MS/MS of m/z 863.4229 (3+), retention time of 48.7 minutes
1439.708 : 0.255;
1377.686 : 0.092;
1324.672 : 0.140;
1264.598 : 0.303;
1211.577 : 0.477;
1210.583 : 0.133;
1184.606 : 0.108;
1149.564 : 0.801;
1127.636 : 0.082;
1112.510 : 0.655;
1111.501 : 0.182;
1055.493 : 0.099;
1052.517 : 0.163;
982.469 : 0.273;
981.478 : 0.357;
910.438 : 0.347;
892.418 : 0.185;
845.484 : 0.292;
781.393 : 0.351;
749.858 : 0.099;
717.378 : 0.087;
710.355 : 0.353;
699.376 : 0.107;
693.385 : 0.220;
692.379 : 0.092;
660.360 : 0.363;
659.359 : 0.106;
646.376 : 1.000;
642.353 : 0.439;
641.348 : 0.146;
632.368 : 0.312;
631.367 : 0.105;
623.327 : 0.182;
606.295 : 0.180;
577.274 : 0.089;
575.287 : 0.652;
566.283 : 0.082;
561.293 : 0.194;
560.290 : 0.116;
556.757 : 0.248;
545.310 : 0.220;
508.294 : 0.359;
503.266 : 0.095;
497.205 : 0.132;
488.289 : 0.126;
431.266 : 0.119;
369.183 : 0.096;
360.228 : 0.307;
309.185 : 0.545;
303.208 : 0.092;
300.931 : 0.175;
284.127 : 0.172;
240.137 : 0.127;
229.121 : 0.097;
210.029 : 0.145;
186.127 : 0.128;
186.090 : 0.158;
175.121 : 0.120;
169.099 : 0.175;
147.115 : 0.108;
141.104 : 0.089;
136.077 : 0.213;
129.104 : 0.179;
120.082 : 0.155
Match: VPHDQVSEYGVIDPAAEASDGLYR (prob. 0.99)
Elemental formula: C113H170N30O40; Precursor error: +10.7 ppm; Intensity explained: 51%; Cleavages seen: 15 of 23; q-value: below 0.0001; Precursor neutral mass: 2587.247 Da
Peak identities: y11 1149.564, b10 1112.510, y11++ 575.287, b11 1211.577, y4 508.294, y9 981.478, y6 710.355, y7 781.393, y8 910.438, y12 1264.598, b13 1439.708, b10++ 556.757, imm Y 136.077, b8 892.418, y5 623.327, b11++ 606.295, internal-PA 169.099, internal-DPA 284.127, y10 1052.517, b12 1324.672, internal-PAA 240.137, y1 175.121, b9 1055.493, internal-ID 229.121, internal-PAAE 369.183, y13 1377.686, internal-PA-CO 141.104, b5 577.274, y11-H2O++ 566.283

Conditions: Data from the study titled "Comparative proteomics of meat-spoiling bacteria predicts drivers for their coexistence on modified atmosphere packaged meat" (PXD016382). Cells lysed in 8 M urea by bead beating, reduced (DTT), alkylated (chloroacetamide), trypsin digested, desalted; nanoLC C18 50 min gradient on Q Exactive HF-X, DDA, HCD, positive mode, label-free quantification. Recorded for this sample: material: bacterial cells; medium: meat simulation medium; time: exponential growth phase. Digest: trypsin. Fragmentation: HCD; instrument: Q Exactive HF-X.